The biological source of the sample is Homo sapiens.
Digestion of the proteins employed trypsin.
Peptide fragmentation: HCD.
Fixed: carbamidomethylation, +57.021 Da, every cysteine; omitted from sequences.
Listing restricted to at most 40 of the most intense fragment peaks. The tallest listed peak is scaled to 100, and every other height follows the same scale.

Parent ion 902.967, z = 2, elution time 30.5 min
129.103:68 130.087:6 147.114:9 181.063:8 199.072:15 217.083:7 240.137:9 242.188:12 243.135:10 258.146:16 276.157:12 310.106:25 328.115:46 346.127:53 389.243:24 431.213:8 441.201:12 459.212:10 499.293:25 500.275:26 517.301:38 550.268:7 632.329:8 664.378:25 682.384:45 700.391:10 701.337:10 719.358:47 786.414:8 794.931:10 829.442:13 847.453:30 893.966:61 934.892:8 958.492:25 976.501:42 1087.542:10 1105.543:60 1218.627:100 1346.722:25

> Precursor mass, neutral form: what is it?
It is 1803.919 Da, since (m/z − 1.00728) × 2 gives that value.

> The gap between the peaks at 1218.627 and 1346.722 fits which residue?
The observed gap, 128.095, agrees with the residue mass of lysine (K), 128.095.

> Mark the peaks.
1218.627 y10 | 129.103 y1-H2O | 893.966 precursor-H2O^2+ | 1105.543 y9 | 346.127 b3 | 719.358 y6 | 328.115 b3-H2O | 682.384 b6-H2O | 976.501 y8 | 517.301 y4 | 847.453 y7 | 500.275 y4-NH3 | 499.293 y4-H2O | 1346.722 y11 | 389.243 y3 | 258.146 y2-H2O | 199.072 b2-H2O | 829.442 b7 | 276.157 y2 | 242.188 int(LK) | 441.201 b4-H2O | 700.391 b6 | 459.212 b4 | 1087.542 y9-H2O | 243.135 int(EL) | 794.931 y13^2+ | 147.114 y1 | 786.414 y13-NH3^2+ | 431.213 a4 | 632.329 y5 | 217.083 b2 | 130.087 y1-NH3

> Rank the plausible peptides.
ESELKLEEKSDQLEK (high, 99%)